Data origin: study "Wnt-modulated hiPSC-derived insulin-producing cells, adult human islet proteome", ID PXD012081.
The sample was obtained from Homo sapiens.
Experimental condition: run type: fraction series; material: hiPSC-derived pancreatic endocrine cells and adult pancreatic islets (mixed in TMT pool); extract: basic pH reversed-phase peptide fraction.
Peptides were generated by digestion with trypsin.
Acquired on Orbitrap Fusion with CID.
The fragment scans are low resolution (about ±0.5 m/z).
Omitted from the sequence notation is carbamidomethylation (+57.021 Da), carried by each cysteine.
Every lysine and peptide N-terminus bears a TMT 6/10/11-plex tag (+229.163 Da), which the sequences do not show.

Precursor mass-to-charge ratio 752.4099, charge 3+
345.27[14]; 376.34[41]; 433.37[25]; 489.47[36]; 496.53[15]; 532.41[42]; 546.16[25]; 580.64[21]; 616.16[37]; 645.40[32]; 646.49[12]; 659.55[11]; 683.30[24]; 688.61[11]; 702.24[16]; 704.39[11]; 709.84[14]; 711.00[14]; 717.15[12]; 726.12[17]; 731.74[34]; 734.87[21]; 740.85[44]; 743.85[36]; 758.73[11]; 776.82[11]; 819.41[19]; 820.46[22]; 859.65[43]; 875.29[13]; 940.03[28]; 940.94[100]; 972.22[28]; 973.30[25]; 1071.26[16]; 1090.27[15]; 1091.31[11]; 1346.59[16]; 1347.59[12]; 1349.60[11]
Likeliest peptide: FVSGEEIVSASTDSQLK
Match confidence: high
Mods: only the fixed ones; Calculated monoisotopic mass: 2254.2098 Da; Precursor mass error: -0.9 ppm; Intensity explained: 39%; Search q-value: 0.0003; Order taken from the database: V2-I7, S9-T12, S14-Q15
Peak annotations: 376.34 y1, 489.47 y2, 704.39 y4, 819.41 y5, 940.03 y16^2, 496.53 b7^2, 546.16 b8^2, 776.82 b13^2, 940.94 b16^2, 580.64 b9-H2O^2, 616.16 b10-H2O^2, 659.55 b11-H2O^2, 709.84 b12-H2O^2